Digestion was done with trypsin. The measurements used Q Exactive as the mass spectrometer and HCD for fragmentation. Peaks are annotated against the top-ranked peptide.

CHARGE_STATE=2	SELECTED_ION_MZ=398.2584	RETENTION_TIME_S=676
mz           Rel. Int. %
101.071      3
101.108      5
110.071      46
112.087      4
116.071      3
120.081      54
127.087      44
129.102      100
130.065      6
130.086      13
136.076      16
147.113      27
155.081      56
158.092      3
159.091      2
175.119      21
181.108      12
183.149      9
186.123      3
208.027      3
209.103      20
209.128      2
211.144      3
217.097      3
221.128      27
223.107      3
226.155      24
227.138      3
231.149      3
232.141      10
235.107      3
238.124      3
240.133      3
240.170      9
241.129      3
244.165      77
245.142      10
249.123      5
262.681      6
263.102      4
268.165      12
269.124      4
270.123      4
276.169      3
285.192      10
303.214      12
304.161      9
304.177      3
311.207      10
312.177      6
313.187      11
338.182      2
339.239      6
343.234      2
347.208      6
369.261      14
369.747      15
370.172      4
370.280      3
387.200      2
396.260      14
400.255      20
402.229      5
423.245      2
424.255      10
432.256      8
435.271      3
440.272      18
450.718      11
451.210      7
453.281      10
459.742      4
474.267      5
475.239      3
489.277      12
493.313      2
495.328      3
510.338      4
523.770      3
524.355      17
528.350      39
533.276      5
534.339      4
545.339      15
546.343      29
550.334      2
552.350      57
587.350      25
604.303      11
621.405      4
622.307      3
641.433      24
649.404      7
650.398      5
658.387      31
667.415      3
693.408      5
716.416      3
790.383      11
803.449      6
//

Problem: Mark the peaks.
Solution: y1-H2O at 129.102, y2 at 244.165, b6 at 552.350, b2 at 155.081, a2 at 127.087, y5 at 528.350, y1 at 147.113, y2-H2O at 226.155, y6 at 641.433, y4 at 400.255, a6 at 524.355, y7++ at 369.747, b4 at 396.260, y1-NH3 at 130.086, b3 at 268.165, internal KGV at 285.192, b5 at 453.281, a3 at 240.170, b7 at 649.404, internal PIK at 339.239, Imm-K at 101.108, b6-H2O at 534.339, a7 at 621.405, y2-NH3 at 227.138, internal PIKGV at 495.328, b5-H2O at 435.271, y3 at 343.234

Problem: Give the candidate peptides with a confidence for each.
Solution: GPIKGVPK (prob. 99%)

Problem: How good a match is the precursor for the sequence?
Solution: By calculation the m/z is 398.2580, which means an error of +1.0 ppm.

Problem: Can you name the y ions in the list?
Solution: y1, y2, y3, y4, y5, y6 and y7.